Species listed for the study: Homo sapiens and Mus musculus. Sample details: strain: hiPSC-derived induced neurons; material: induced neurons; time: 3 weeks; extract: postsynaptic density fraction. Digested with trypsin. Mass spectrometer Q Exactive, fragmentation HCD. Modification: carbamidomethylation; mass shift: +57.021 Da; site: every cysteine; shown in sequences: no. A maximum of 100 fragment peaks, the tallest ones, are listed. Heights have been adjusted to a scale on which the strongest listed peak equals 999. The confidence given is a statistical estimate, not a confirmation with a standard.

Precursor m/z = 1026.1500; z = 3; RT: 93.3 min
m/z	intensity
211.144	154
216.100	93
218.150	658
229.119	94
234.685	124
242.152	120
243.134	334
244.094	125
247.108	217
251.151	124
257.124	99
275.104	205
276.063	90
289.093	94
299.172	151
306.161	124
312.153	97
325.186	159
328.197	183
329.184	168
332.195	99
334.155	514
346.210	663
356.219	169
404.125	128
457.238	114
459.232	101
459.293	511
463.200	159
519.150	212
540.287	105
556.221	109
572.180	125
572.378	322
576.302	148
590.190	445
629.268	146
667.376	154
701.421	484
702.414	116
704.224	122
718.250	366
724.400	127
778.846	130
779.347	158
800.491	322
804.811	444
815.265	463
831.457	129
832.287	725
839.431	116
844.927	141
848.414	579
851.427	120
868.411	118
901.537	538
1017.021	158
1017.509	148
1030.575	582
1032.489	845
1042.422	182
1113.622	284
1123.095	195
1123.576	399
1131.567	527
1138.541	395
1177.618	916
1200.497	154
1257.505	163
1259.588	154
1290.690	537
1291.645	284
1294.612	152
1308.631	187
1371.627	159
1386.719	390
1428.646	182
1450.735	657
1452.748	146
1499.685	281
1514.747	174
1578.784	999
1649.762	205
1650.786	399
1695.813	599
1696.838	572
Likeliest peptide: CDQDAQNPLSAGLQGACLM[Oxidation]ETVELLQAK
Estimated confidence: firm
Also possible: nothing close
Elemental formula: C126H210N36O47S3
Calculated monoisotopic mass: 3075.4311 Da
Precursor mass error: -1.0 ppm
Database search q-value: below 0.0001
Observed mass: 3075.428 Da
Residues the ladder does not order: C1-D2, P8-L9, S10-A11, L13-Q14, G15-A16, A27-K28
Annotated peaks: y2 (218.150), y3 (346.210), y4 (459.293), y5 (572.378), y6 (701.421), y7 (800.491), y8 (901.537), y9 (1030.575), y10 (1177.618), y11 (1290.690), y12 (1450.735), y14 (1578.784), y21++ (1123.095), b2 (276.063), b3 (404.125), b4 (519.150), b5 (590.190), b6 (718.250), b7 (832.287), b9 (1042.422), b11 (1200.497), b12 (1257.505), y3-H2O (328.197), y3-NH3 (329.184), y10-CH4SO (1113.622), y15-H2O++ (844.927), b5-H2O (572.180), b7-NH3 (815.265), internal PL (211.144), internal SAG (216.100), internal VE (229.119), internal LQ (242.152), internal EL (243.134), internal DQ (244.094), internal QGA (257.124), internal GLQ (299.172), internal NPL (325.186), internal ELL (356.219)